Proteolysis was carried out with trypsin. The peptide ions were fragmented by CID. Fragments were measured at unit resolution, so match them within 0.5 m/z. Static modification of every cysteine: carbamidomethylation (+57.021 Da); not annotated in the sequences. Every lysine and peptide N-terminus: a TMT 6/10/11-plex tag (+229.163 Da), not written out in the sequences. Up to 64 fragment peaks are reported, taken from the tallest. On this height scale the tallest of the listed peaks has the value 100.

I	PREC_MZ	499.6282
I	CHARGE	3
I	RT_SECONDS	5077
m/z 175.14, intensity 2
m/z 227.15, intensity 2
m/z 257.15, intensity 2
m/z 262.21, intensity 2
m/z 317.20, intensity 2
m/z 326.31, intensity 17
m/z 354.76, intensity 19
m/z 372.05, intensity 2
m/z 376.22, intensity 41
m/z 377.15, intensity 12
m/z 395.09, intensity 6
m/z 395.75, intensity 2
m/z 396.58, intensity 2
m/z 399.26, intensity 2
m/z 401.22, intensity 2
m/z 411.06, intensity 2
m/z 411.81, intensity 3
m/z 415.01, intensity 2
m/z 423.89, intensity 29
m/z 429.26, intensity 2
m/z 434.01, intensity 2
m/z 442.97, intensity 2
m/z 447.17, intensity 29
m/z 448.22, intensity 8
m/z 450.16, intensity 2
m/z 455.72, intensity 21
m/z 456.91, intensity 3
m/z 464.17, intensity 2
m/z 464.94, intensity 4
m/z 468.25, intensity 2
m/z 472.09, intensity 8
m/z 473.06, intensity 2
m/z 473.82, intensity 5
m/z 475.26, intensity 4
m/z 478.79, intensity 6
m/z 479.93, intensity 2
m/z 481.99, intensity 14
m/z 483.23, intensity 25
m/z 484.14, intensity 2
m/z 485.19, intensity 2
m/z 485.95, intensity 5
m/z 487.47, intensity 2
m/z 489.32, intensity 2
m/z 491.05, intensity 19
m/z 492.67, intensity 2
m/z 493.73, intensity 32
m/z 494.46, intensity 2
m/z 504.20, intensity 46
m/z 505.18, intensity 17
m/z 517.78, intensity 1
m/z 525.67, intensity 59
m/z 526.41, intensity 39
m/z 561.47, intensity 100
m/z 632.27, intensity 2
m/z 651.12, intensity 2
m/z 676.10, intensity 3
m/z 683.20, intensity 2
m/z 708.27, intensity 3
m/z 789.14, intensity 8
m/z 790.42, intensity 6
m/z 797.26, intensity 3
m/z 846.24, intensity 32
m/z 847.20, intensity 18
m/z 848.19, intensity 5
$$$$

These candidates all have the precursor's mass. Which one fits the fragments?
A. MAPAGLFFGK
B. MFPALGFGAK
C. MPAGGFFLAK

Select B (MFPALGFGAK). The b and y ions that match come to 2 for A, 11 for B and 4 for C.

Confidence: 99%
Explained peaks: y(1) 376.22, y(2) 447.17, y(3) 504.20, y(4) 651.12, y(4)(2+) 326.31, y(5) 708.27, y(5)(2+) 354.76, b(4) 676.10, b(5) 789.14, b(5)(2+) 395.09, b(6) 846.24, b(6)(2+) 423.89, b(8)(2+) 525.67, b(9)(2+) 561.47, y(2)-18 429.26, p-18(3+) 493.73, y(1) 13C 377.15, y(2) 13C 448.22, y(3) 13C 505.18, b(6) 13C 847.20